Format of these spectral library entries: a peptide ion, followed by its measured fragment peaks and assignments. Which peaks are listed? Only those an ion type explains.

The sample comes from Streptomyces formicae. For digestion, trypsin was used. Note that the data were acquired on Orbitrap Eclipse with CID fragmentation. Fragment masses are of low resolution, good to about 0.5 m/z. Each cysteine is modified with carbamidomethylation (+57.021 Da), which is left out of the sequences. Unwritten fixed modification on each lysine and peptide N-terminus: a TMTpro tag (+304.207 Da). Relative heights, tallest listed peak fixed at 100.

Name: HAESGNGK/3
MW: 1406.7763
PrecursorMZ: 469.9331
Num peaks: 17
321.7 27 b_3^2+
356.1 12 b_4-H2O^2+
365.2 20 b_4^2+
384.7 13 b_5-H2O^2+
442.2 23 b_1
448.6 41 y_6^2+
450.7 28 b_6^2+
451.2 13 y_1
464.1 100 prec-H2O^3+
508.4 26 y_2
509.3 4 y_2 isotope
513.4 5 b_2
622.4 7 y_3
642.3 8 b_3
643.4 3 b_3 isotope
679.4 8 y_4
680.4 2 y_4 isotope
Match confidence: 99%

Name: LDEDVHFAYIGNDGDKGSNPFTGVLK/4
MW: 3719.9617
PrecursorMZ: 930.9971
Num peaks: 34
451.3 27 y_1
507.3 18 b_6^2+
533.4 11 b_2
564.4 40 y_2
565.4 6 y_2 isotope
580.9 15 b_7^2+
616.3 22 b_8^2+
663.5 7 y_3
697.9 24 b_9^2+
720.5 24 y_4
721.4 6 y_4 isotope
754.5 17 b_10^2+
777.5 32 b_4
778.4 9 b_4 isotope
821.6 17 y_5
822.6 9 y_5 isotope
840.0 7 b_12^2+
876.5 15 b_5
877.6 8 b_5 isotope
878.5 12 y_11^2+
897.4 11 b_13^2+
964.5 10 y_13^2+
982.6 54 y_22^3+
1013.5 7 b_6
1053.6 100 b_24^3+
1065.7 16 y_7
1066.7 9 y_7 isotope
1079.1 6 y_15^2+
1091.1 55 b_25^3+
1108.1 41 y_16^2+
1164.2 13 y_17^2+
1245.7 10 y_18^2+
1281.2 11 y_19^2+
1328.6 13 b_19^2+
Match confidence: 99%

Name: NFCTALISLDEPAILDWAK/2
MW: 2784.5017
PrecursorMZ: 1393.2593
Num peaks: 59
419.3 4 b_1
451.4 16 y_1
452.4 3 y_1 isotope
522.4 12 y_2
523.3 3 y_2 isotope
566.4 6 b_2
708.5 38 y_3
726.4 7 b_3
823.5 18 y_4
824.5 8 y_4 isotope
827.4 10 b_4
828.4 4 b_4 isotope
870.5 3 a_5
880.4 3 b_5-H2O
898.5 35 b_5
899.5 14 b_5 isotope
936.6 32 y_5
937.6 15 y_5 isotope
983.6 4 a_6
994.5 3 b_6-NH3
1011.6 64 b_6
1012.5 41 b_6 isotope
1049.7 12 y_6
1050.7 7 y_6 isotope
1096.6 6 a_7
1107.6 4 b_7-NH3
1108.5 3 b_7-NH3 isotope
1120.7 3 y_7
1124.6 100 b_7
1125.6 87 b_7 isotope
1193.6 8 b_8-H2O
1211.7 24 b_8
1212.7 21 b_8 isotope
1217.7 70 y_8
1218.7 65 y_8 isotope
1306.7 24 b_9-H2O
1307.7 25 b_9-NH3
1308.8 4 b_9-NH3 isotope
1324.7 7 b_9
1328.8 15 y_9-H2O
1346.8 41 y_9
1422.7 4 b_10-NH3
1439.8 49 b_10
1444.7 3 y_10-NH3
1461.8 28 y_10
1551.9 4 b_11-NH3
1552.8 3 b_11-NH3 isotope
1568.8 53 b_11
1574.9 14 y_11
1643.9 5 y_12-H2O
1644.9 8 y_12-NH3
1661.9 68 y_12
1736.9 7 b_13
1757.9 3 y_13-NH3
1774.9 14 y_13
1850.0 13 b_14
1888.0 8 y_14
1959.1 3 y_15
1963.0 6 b_15
Match confidence: 99%

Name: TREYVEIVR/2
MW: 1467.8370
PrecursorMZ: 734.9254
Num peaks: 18
387.3 42 y_3
388.3 6 y_3 isotope
562.3 10 b_2
615.3 5 y_5
648.0 60 b_8^2+
674.3 8 b_3-NH3
691.4 17 b_3
725.9 68 prec-H2O^2+
778.4 17 y_6
779.4 5 y_6 isotope
907.5 16 y_7
953.6 8 b_5
1065.5 8 b_6-NH3
1082.6 70 b_6
1195.7 19 b_7
1266.8 22 a_8
1294.8 100 b_8
1295.8 20 b_8 isotope
Match confidence: 99%